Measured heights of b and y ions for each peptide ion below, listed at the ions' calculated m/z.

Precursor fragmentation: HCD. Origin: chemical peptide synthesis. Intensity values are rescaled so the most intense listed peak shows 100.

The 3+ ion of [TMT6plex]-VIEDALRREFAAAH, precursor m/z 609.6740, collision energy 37
(156.077, 100) [y1+], (227.114, 9) [y2+], (298.151, 1) [y3+], (329.239, 9) [b1+], (369.188, 1) [y4+], (442.323, 4) [b2+],
(513.811, 2) [b7++], (516.257, 1) [y5+], (571.315, 31) [y10++], (591.861, 2) [b8++], (628.828, 4) [y11++], (656.383, 1) [b9++],
(686.392, 30) [b4+], (729.917, 2) [b10++], (749.892, 2) [y13++], (757.429, 11) [b5+], (765.435, 3) [b11++], (800.954, 7) [b12++],
(870.513, 1) [b6+]

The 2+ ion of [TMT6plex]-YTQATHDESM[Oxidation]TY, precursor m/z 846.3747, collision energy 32
(182.081, 2) [y1+], (283.129, 7) [y2+], (393.234, 8) [b1+], (430.164, 3) [y3+], (466.245, 15) [b6++], (494.281, 8) [b2+],
(523.759, 100) [b7++], (588.280, 94) [b8++], (622.340, 22) [b3+], (631.796, 76) [b9++], (693.377, 38) [b4+], (705.314, 27) [b10++],
(755.838, 11) [b11++], (794.425, 66) [b5+], (898.325, 5) [y7+], (931.484, 18) [b6+], (999.372, 2) [y8+], (1046.510, 24) [b7+],
(1070.410, 1) [y9+], (1175.553, 14) [b8+], (1262.585, 6) [b9+], (1299.516, 1) [y11+]

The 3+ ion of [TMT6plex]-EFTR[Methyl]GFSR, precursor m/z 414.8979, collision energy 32
(175.119, 38) [y1+], (205.113, 4) [y3++], (233.624, 2) [y4++], (262.151, 33) [y2+], (318.682, 12) [y5++], (359.213, 100) [b1+],
(369.206, 12) [y6++], (389.226, 29) [b4++], (409.219, 21) [y3+], (417.737, 7) [b5++], (442.741, 89) [y7++], (466.241, 100) [y4+],
(491.271, 9) [b6++], (506.281, 81) [b2+], (534.787, 19) [b7++], (607.329, 25) [b3+]

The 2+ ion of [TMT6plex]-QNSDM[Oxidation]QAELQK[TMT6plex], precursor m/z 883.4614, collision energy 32
(358.229, 45) [b1+], (376.276, 65) [y1+], (472.272, 22) [b2+], (504.334, 40) [y2+], (559.304, 14) [b3+], (617.418, 49) [y3+],
(674.331, 100) [b4+], (746.461, 24) [y4+], (817.498, 29) [y5+], (821.366, 6) [b5+], (945.557, 16) [y6+], (949.425, 13) [b6+],
(1020.462, 10) [b7+], (1092.592, 23) [y7+], (1149.504, 23) [b8+], (1207.619, 4) [y8+], (1262.588, 13) [b9+], (1294.651, 6) [y9+],
(1390.647, 16) [b10+], (1408.694, 16) [y10+]

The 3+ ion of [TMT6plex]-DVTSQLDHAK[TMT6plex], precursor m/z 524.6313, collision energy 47
(292.690, 19) [y3++], (345.197, 62) [b1+], (350.203, 2) [y4++], (376.276, 60) [y1+], (444.266, 46) [b2+], (447.313, 100) [y2+],
(545.313, 36) [b3+], (563.291, 1) [b8++], (584.372, 21) [y3+], (632.345, 24) [b4+], (699.399, 8) [y4+], (760.404, 15) [b5+],
(812.483, 1) [y5+], (873.488, 2) [b6+], (988.515, 8) [b7+]